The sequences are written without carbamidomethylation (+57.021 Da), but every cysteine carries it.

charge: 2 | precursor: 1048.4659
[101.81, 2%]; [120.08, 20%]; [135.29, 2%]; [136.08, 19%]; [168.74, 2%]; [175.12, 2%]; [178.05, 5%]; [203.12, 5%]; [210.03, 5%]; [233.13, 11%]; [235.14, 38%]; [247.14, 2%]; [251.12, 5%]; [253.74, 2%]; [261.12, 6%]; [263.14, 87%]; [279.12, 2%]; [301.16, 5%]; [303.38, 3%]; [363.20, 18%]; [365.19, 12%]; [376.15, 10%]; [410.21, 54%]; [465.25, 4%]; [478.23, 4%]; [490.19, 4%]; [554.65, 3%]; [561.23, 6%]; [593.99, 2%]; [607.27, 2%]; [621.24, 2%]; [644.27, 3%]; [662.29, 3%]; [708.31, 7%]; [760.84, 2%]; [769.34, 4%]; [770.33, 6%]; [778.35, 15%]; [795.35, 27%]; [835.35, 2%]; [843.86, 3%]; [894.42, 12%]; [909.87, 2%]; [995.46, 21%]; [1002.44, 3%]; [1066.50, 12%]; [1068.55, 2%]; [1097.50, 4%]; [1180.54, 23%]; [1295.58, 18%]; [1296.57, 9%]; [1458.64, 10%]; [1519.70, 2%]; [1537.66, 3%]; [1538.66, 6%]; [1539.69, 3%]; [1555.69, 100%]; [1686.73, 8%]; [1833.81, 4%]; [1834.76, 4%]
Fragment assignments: 175.12 [y1 +R], 363.20 [y3 +TS], 478.23 [y4 +D], 607.27 [y5 +E], 708.31 [y6 +T], 795.35 [y7 +S], 894.42 [y8 +V], 995.46 [y9 +T], 1066.50 [y10 +A], 1180.54 [y11 +N], 1295.58 [y12 +D], 1458.64 [y13 +Y], 1555.69 [y14 +P], 778.35 [y14²⁺], 1686.73 [y15 +M], 843.86 [y15²⁺], 1833.81 [y16 +F], 263.14 [b2 +YV], 410.21 [b3 +F], 1538.66 [y14-NH3], 769.34 [y14-H2O²⁺], 835.35 [y15-NH3²⁺], 235.14 [a2], 233.13 [int(PY-CO)], 247.14 [int(VF)], 251.12 [int(FM-CO)], 261.12 [int(PY)], 279.12 [int(FM)], 376.15 [int(PYD)], 490.19 [int(PYDN)], 561.23 [int(PYDNA)], 120.08 [imm(F)], 136.08 [imm(Y)]
Best hit: YVFMPYDNATVSTEDTSR
Match confidence: near certain
Modified residues: none | Calculated monoisotopic mass: 2094.9204 Da | Error: -1.5 ppm | Backbone bonds with an ion: 15 of 17 | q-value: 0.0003 | Neutral mass: 2094.917 Da | Order not fixed by the main ion series: Y1-V2, T16-S17

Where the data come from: Digestion enzyme: trypsin. MS instrument: Q Exactive | fragmentation: HCD.